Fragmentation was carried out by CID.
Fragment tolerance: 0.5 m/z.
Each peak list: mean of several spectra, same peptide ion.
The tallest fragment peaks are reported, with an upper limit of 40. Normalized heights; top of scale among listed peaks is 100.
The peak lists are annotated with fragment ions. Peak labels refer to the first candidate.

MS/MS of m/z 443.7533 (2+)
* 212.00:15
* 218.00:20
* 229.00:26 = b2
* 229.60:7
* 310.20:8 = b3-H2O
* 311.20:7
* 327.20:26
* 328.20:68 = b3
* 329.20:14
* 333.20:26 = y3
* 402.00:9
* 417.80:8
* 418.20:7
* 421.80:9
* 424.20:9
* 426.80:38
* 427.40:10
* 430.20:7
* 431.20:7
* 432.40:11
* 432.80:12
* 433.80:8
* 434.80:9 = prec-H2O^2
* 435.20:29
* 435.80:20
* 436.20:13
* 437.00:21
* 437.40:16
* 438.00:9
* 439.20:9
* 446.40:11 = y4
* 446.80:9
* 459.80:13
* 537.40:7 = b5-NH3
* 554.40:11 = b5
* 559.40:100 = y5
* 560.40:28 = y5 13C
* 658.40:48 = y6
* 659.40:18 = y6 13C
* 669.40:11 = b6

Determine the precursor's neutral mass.
Neutral mass = 2 × (m/z − 1.00728) = 885.492 Da.

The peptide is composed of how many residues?
8 residues.

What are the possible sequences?
1. NNVLIDAK: secure, 99%

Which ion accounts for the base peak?
The signal at m/z 559.40 is annotated y5: the last 5 residues (LIDAK), charge 1+.

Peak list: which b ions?
b2, b3, b5 and b6.

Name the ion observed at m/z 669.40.
The m/z 669.40 peak is b6, meaning the first 6 residues (NNVLID), charge 1+.

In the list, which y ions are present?
y3, y4, y5 and y6.